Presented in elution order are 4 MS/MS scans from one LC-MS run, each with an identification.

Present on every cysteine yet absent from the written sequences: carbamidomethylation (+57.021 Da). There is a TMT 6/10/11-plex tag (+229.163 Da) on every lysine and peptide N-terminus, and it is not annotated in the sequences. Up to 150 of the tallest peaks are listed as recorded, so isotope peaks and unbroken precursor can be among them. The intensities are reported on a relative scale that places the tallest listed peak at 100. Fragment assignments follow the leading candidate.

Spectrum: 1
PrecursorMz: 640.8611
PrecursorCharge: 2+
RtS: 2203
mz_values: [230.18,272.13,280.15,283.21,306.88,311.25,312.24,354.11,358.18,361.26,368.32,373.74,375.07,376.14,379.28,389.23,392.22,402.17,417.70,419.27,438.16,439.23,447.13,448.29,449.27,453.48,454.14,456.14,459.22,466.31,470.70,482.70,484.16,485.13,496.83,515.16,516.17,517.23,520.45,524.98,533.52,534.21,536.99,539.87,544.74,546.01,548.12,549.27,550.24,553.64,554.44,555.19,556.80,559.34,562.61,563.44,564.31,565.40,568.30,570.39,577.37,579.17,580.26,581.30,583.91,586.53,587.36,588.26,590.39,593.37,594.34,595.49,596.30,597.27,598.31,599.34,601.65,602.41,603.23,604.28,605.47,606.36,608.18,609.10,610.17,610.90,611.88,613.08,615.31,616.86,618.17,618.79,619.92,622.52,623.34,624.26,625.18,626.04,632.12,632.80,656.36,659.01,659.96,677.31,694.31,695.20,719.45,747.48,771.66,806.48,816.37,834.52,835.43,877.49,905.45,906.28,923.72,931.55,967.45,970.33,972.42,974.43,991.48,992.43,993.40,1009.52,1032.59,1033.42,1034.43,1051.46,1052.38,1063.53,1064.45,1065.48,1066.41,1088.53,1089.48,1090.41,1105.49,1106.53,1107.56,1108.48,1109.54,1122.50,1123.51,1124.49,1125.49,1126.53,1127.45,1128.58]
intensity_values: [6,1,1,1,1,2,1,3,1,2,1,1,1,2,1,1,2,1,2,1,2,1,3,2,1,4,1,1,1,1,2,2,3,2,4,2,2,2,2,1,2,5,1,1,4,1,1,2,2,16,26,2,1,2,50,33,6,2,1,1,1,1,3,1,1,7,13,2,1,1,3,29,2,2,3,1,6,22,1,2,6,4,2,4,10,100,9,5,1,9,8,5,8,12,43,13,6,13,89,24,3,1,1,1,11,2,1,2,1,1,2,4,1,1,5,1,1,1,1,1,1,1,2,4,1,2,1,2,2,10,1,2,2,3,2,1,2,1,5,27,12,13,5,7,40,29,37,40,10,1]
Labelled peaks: 376.14 -> y3 | 447.13 -> y4 | 534.21 -> y5 | 694.31 -> y6 | 587.36 -> b1 | 834.52 -> b3 | 905.45 -> b4 | 992.43 -> b5 | 1106.53 -> b6 | 559.34 -> a1 | 632.12 -> parent-H2O^2 | 588.26 -> b1 iso1 | 695.20 -> y6 iso1 | 835.43 -> b3 iso1 | 906.28 -> b4 iso1 | 993.40 -> b5 iso1 | 1107.56 -> b6 iso1
Potential peptides: {"KCSASNR": 0.99}

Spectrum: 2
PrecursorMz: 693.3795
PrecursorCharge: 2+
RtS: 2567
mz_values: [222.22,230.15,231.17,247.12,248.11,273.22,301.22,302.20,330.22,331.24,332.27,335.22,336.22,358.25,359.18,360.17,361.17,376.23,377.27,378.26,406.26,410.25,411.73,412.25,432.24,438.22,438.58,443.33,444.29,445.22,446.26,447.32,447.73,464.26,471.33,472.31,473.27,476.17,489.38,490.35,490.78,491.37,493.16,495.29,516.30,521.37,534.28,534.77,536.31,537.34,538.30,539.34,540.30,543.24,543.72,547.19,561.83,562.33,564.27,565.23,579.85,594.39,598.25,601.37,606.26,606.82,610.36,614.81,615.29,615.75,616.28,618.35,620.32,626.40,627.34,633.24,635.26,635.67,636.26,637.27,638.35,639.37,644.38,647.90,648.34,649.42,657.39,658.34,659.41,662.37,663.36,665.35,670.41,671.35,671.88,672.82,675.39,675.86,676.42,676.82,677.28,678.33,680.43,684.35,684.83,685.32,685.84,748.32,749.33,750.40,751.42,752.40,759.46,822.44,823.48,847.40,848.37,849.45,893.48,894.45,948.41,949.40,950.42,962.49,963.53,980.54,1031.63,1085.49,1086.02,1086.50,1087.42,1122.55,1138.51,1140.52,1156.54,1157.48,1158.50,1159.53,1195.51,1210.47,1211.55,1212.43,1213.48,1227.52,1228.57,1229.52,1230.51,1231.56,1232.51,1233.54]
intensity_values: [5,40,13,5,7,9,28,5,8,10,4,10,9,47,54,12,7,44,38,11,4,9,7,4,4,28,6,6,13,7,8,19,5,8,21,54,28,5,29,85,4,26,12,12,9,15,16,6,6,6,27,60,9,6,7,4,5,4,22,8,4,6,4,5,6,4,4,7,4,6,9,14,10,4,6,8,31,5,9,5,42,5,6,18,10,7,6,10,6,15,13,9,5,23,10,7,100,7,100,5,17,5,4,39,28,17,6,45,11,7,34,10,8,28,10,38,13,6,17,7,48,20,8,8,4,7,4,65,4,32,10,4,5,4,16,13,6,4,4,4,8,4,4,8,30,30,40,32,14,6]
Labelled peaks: 406.26 -> y3 | 493.16 -> y4 | 564.27 -> y5 | 635.26 -> y6 | 748.32 -> y7 | 847.40 -> y8 | 948.41 -> y9 | 1085.49 -> y10 | 301.22 -> b1 | 438.22 -> b2 | 539.34 -> b3 | 638.35 -> b4 | 751.42 -> b5 | 376.23 -> b5^2 | 822.44 -> b6 | 893.48 -> b7 | 980.54 -> b8 | 1140.52 -> b9 | 1211.55 -> b10 | 476.17 -> y4-NH3 | 547.19 -> y5-NH3 | 620.32 -> b4-H2O | 962.49 -> b8-H2O | 1122.55 -> b9-H2O | 273.22 -> a1 | 410.25 -> a2 | 610.36 -> a4 | 684.35 -> parent-H2O^2 | 540.30 -> b3 iso1 | 565.23 -> y5 iso1 | 639.37 -> b4 iso1 | 749.33 -> y7 iso1 | 752.40 -> b5 iso1 | 823.48 -> b6 iso1 | 848.37 -> y8 iso1 | 894.45 -> b7 iso1 | 949.40 -> y9 iso1 | 963.53 -> b8-H2O iso1 | 1212.43 -> b10 iso1
Potential peptides: {"AHTVLAASCAR": 0.99}

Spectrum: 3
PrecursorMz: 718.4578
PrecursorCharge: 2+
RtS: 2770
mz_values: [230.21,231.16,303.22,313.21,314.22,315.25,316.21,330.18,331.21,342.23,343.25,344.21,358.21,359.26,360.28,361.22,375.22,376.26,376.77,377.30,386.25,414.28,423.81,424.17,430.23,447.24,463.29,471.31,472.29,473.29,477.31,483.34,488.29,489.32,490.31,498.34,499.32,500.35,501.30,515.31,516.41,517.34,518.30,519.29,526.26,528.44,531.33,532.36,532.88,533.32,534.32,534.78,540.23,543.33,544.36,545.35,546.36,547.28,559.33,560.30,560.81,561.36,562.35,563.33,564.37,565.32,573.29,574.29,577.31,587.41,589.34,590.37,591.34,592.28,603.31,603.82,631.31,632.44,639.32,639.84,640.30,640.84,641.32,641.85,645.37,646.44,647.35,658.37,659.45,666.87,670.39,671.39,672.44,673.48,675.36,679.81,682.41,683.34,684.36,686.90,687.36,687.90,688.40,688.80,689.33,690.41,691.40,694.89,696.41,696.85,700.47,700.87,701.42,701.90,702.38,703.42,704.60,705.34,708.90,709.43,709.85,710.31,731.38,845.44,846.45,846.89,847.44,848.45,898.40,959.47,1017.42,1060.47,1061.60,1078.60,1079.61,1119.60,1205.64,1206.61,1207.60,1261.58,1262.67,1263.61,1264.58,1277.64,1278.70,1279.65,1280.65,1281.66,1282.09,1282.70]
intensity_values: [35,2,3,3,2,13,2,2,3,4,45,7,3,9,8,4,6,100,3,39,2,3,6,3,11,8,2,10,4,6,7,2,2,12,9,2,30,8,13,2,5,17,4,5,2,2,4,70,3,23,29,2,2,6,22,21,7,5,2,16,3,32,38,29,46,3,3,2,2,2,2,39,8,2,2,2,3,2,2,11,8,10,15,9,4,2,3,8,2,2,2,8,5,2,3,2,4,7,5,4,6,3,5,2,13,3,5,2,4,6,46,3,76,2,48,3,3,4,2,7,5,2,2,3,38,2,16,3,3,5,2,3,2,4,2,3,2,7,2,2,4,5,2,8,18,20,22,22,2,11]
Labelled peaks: 376.26 -> y1 | 477.31 -> y2 | 590.37 -> y3 | 705.34 -> y4 | 1119.60 -> y6 | 560.30 -> y6^2 | 731.38 -> b3 | 846.45 -> b4 | 959.47 -> b5 | 1060.47 -> b6 | 359.26 -> y1-NH3 | 687.36 -> y4-H2O | 591.34 -> y3 iso1 | 1061.60 -> b6 iso1
Potential peptides: {"SGKDLTK": 0.90}

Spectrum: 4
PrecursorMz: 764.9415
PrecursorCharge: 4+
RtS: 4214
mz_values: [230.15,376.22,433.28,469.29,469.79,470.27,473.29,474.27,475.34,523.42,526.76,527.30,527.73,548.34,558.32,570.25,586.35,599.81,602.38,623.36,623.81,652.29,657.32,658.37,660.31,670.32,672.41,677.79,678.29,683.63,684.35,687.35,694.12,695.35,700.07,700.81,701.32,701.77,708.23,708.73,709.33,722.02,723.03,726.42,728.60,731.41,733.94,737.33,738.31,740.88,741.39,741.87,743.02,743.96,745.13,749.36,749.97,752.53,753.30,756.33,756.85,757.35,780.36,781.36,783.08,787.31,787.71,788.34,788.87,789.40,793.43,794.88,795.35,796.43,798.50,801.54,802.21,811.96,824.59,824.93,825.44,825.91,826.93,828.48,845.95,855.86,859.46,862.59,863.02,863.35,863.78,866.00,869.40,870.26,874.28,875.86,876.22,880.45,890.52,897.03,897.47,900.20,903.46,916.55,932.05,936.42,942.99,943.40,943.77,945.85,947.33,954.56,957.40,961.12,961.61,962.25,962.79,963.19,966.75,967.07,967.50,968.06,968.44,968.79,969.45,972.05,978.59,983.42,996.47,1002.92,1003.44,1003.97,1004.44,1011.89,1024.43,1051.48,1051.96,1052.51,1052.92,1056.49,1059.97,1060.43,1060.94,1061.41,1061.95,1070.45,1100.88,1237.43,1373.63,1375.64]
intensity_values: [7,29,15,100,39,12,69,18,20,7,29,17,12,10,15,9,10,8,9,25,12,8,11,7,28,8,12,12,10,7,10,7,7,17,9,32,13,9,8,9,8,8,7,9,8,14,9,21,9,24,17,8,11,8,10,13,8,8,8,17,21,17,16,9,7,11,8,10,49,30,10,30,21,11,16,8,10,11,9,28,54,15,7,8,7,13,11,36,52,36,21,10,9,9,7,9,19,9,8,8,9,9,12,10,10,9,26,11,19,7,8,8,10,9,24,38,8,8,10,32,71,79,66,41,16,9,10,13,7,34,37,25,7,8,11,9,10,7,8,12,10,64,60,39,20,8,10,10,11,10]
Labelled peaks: 376.22 -> y1 | 433.28 -> y2 | 469.29 -> y4^2 | 798.50 -> y10^2 | 700.81 -> y12^3 | 558.32 -> b4 | 657.32 -> b5 | 828.48 -> b7 | 957.40 -> b8 | 731.41 -> b10^2 | 788.87 -> b11^2 | 945.85 -> b14^2 | 1003.44 -> b15^2 | 1060.43 -> b16^2
Potential peptides: {"GTAVVNGEFKDLSLDDFKGK": 0.99}

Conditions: Organisms in this study: Homo sapiens and Bos taurus. The sample: strain: HEK293T; material: cultured cells; extract: tryptic peptides, high-pH reversed-phase fraction; fraction: 14. Enzyme used for proteolysis: trypsin. Acquired on Orbitrap Fusion Lumos with CID. Fragment tolerance: 0.5 m/z.